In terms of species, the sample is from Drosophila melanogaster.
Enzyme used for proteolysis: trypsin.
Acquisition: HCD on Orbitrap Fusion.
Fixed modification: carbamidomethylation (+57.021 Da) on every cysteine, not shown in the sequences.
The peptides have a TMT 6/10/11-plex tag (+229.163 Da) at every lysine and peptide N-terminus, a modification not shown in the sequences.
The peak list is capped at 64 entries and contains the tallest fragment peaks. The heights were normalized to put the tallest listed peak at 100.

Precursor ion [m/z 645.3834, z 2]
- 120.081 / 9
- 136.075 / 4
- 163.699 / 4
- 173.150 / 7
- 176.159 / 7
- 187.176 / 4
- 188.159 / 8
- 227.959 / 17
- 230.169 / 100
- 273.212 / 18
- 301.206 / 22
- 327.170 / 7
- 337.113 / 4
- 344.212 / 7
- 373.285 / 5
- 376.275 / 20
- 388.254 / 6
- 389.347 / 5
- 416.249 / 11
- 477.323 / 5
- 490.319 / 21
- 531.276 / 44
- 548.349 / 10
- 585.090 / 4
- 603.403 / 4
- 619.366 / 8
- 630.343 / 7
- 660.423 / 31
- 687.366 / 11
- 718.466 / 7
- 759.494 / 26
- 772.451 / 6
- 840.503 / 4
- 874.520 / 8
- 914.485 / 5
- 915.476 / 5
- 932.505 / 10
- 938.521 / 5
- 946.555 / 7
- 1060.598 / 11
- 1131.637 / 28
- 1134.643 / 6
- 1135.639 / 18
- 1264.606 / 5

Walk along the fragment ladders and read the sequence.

In neutral form, the 2+ precursor at m/z 645.3834 has a mass of 1288.752 Da.

Beginning at water plus a proton (19.018), read the y ions from the C-terminus:
y1 376.275: +357.257 = K(+229.16)
y2 490.319: +114.044 = N
y3 603.403: +113.084 = L/I
y4 660.423: +57.020 = G
y5 759.494: +99.071 = V
y6 874.520: +115.026 = D
How far from the last y ion to MH+? 415.24 = W with the terminal +229.16

With a proton (1.007) as the starting point, the b ladder from the N-terminus reads:
b1 416.249: +415.242 = W with the terminal +229.16
b2 531.276: +115.027 = D
b3 630.343: +99.067 = V
b4 687.366: +57.023 = G
b6 914.485: +227.119 = a gap that could be A + R, or L/I + N, or Q + V
Last b ion to whole peptide (MH+, less water): 357.26 = K(+229.16)

The peptide in the match is WDVGLNK, at 1288.755 Da by calculation. Caveat: nothing in these steps tells L from I.

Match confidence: very strong
Ions assigned: 376.275 is y1; 490.319 is y2; 603.403 is y3; 660.423 is y4; 759.494 is y5; 874.520 is y6; 416.249 is b1; 531.276 is b2; 630.343 is b3; 687.366 is b4; 914.485 is b6; 388.254 is a1; 230.169 is intact tag